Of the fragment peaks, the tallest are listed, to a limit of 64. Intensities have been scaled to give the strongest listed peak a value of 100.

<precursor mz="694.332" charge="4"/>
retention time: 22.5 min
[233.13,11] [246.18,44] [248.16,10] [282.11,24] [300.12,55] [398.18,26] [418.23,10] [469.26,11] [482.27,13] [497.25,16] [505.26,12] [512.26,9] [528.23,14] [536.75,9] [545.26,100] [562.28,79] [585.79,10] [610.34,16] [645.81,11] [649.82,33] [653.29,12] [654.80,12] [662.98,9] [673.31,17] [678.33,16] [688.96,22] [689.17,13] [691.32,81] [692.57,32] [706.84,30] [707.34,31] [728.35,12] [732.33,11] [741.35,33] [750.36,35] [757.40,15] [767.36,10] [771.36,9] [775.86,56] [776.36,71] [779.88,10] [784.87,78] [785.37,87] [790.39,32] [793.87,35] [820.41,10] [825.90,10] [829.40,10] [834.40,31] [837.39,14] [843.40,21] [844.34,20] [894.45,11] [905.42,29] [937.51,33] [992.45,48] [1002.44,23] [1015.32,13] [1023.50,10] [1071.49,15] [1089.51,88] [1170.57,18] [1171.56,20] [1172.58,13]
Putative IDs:
  PYHVIFHEFQGGSSVPSDVEGSGDVK - 99%
Explained intensity: 72%
Backbone bonds with an ion: 21 of 25
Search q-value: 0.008
From protein: 2-oxoglutarate dehydrogenase E1 component (sucA, A0A0H3C4B5)
Residues: 307-332
Peak assignments: {"233.13": "a2", "246.18": "y2", "282.11": "internal PSD-H2O", "300.12": "internal PSD", "398.18": "b3", "418.23": "y4", "469.26": "a4", "497.25": "b4", "505.26": "y5", "512.26": "b8++", "528.23": "internal PSDVE", "545.26": "y11++", "562.28": "y6", "585.79": "b9++", "610.34": "b5", "649.82": "b10++", "673.31": "y20+++", "678.33": "b11++", "691.32": "y7", "706.84": "b12++", "707.34": "b12++ iso1", "741.35": "b13-H2O++", "750.36": "b13++", "757.40": "b6", "784.87": "b14-H2O++", "785.37": "b14-NH3++", "790.39": "y8", "793.87": "b14++", "834.40": "b15-H2O++", "843.40": "b15++", "894.45": "b7", "905.42": "y9", "992.45": "y10", "1023.50": "b8", "1071.49": "y11-H2O", "1089.51": "y11", "1170.57": "b9"}

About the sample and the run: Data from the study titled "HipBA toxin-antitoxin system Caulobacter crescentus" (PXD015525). In terms of species, the sample is from Caulobacter vibrioides NA1000. The study examines three hipBA toxin-antitoxin modules in Caulobacter crescentus and their role in antibiotic persistence and phosphorylation of aminoacyl-tRNA synthetases. These runs are an initial phosphoproteome of unstressed wild-type NA1000 in exponential growth, analysed as strong cation exchange fractions enriched for phosphopeptides. Recorded for this sample: strain: NA1000; material: cells; genotype: wild type; time: exponential phase; medium: PYE; extract: SCX fraction, IMAC phosphopeptide enrichment. Digestion was done with trypsin. Which instrument and fragmentation? Q Exactive and HCD.